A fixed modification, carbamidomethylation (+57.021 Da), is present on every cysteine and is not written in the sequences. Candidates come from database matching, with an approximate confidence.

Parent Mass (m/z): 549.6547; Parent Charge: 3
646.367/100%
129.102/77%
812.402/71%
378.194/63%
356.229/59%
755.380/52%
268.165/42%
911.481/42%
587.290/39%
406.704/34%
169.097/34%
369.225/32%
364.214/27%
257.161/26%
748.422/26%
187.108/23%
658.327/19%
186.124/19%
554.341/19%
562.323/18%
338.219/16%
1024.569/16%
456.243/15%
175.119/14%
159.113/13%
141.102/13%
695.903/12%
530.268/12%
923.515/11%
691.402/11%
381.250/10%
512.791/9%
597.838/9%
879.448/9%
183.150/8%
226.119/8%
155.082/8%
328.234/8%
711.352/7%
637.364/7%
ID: AGKVPAVLYGHGKPPR 99%
Modifications: none
Elemental formula: C76H123N23O18
Calculated mass: 1645.9416 Da
Bond coverage: 11 of 15
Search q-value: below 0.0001
From protein: Large ribosomal subunit protein bL25 (rplY, Q0RCD5)
Location: 37-52
Taxon: Frankia alni
Measured neutral mass: 1645.942 Da
Order taken from the database: A1-K3, G12-K13
Interpreted peaks: y12++ (646.367); b4 (356.229); internal VPA (268.165); y8 (911.481); internal PA (169.097); y3 (369.225); b3 (257.161); y7 (748.422); internal GK (186.124); y5 (554.341); y10++ (562.323); b4-H2O (338.219); y9 (1024.569); y8++ (456.243); y1 (175.119); internal PA-CO (141.102); y13++ (695.903); y6 (691.402); internal PAVL (381.250); y9++ (512.791); y11++ (597.838); a4 (328.234)

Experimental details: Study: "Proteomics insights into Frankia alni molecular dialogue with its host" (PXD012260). Source organism: Frankia alni ACN14a. Experimental condition: strain: ACN14a. The sample was digested using trypsin. Tandem mass spectra were obtained on Q Exactive.